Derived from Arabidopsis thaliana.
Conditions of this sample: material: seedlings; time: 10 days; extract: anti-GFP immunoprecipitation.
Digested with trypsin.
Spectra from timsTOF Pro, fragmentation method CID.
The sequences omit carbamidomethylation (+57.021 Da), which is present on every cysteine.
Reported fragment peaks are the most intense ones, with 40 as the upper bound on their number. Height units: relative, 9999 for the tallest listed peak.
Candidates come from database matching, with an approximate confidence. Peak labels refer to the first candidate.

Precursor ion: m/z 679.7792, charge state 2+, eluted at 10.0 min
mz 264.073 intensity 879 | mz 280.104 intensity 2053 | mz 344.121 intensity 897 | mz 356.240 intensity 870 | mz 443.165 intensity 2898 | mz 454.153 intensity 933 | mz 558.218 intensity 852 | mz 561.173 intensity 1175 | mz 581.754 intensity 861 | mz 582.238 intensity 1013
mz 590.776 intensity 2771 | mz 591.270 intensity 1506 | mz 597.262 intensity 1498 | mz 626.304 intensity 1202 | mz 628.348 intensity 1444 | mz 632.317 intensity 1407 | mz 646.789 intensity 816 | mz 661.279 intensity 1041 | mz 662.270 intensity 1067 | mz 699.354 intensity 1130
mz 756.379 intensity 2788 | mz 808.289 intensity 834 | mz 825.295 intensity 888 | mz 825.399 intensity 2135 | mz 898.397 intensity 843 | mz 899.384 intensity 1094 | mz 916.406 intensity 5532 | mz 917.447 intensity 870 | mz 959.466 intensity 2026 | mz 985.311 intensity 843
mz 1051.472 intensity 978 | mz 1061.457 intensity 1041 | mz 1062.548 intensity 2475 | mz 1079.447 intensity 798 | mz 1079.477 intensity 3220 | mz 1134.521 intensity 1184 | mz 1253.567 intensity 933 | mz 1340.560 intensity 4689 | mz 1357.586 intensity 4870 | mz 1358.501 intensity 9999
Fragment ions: 280.104 [y2 +TC], 443.165 [y3 +Y], 356.240 [b4], 699.354 [b8], 756.379 [b9 +G], 916.406 [b10 +C], 1079.447 [b11 +Y], 590.776 [b12++ +T], 985.311 [y9-H2O], 898.397 [b10-H2O], 899.384 [b10-NH3], 1061.457 [b11-H2O], 581.754 [b12-H2O++], 582.238 [b12-NH3++], 1051.472 [a11]
Possible sequences:
#1 GAVKGGNDGCYTC | good, 85%
Elemental formula: C53H83N17O21S2
Calculated mass: 1357.5391 Da
Error: +3.5 ppm
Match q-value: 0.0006
Termini: one end was not made by the enzyme
Order not shown by the fragments: G1-K4, G5-D8